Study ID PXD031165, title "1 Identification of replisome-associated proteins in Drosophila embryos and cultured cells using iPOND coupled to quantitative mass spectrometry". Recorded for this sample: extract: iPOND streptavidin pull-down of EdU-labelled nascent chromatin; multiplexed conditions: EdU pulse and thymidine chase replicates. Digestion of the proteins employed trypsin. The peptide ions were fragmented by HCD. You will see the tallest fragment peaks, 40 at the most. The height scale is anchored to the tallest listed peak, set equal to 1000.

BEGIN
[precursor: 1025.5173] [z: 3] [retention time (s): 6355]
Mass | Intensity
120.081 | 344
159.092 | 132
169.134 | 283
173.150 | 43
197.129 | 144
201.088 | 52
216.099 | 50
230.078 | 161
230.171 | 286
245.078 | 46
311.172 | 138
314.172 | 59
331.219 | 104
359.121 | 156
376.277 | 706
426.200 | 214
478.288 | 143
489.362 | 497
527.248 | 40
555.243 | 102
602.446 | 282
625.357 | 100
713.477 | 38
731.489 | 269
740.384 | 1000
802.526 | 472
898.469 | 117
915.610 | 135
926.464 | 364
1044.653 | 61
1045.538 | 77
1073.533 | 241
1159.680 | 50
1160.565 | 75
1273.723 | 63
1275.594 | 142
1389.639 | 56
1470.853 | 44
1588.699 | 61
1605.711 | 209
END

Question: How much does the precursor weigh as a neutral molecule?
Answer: 3073.530 Da, which is the difference m/z − 1.00728 multiplied by 3.

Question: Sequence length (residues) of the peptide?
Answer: 22 amino acid residues.

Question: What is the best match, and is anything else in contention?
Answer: (+229.16)-TFFDWFSDNTDPVNDEIAELIK(+229.16), firm, 99%

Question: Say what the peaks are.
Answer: imm. F at 120.081 | imm. W at 159.092 | internal PV-CO at 169.134 | internal PV at 197.129 | internal AE at 201.088 | internal NT at 216.099 | internal DN at 230.078 | cleaved tag at 230.171 | internal DE at 245.078 | internal PVN at 311.172 | internal EIA at 314.172 | b1 at 331.219 | internal NDE at 359.121 | y1 at 376.277 | internal DPVN at 426.200 | b2 at 478.288 | y2 at 489.362 | internal PVNDE at 555.243 | y3 at 602.446 | b3 at 625.357 | y4-H2O at 713.477 | y4 at 731.489 | b4 at 740.384 | y5 at 802.526 | a5 at 898.469 | y6 at 915.610 | b5 at 926.464 | y7 at 1044.653 | a6 at 1045.538 | b6 at 1073.533 | y8 at 1159.680 | b7 at 1160.565 | y9 at 1273.723 | b8 at 1275.594 | b9 at 1389.639 | b11 at 1605.711

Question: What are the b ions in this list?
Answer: b1, b2, b3, b4, b5, b6, b7, b8, b9 and b11.

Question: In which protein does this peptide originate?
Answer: Protein SET (Set, P53997), residues 194 to 215.